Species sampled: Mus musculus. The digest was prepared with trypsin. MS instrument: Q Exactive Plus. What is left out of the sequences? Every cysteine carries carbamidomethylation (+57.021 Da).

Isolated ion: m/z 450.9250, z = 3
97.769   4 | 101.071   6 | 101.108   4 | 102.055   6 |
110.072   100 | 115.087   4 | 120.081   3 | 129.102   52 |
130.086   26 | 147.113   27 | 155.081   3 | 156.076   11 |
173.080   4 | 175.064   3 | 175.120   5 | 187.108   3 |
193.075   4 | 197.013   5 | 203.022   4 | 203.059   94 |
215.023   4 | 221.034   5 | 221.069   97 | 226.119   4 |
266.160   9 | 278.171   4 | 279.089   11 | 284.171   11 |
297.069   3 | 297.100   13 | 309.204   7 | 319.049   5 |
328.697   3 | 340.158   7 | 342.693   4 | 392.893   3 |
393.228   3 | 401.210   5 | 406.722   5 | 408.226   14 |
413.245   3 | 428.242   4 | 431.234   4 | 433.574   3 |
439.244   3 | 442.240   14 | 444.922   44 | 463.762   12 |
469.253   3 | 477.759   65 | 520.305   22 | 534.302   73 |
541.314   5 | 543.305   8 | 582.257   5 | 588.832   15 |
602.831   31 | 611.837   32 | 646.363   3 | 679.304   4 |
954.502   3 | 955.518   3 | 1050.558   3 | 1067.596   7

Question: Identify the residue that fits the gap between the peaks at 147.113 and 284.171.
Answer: That is a gap of 137.058, so it matches histidine (H) (residue mass 137.059).

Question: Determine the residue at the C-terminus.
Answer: Lysine, written K.

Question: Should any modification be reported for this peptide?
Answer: Negative.

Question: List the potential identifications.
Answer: RRLEEQAALHK, near certain, 99%

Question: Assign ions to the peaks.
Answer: Imm-H = 110.072 | b9^2 = 534.302 | b8^2 = 477.759 | y1-H2O = 129.102 | prec-H2O^3 = 444.922 | b10^2 = 602.831 | y1 = 147.113 | y1-NH3 = 130.086 | y10-H2O^2 = 588.832 | b7^2 = 442.240 | y2 = 284.171 | y2-H2O = 266.160 | b9 = 1067.596 | Imm-E = 102.055 | Imm-Q = 101.071 | b6^2 = 406.722 | b4^2 = 278.171 | b5^2 = 342.693 | Imm-K = 101.108 | b8 = 954.502

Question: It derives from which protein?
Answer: Plectin (Plec, Q9QXS1), residues 2023 to 2033.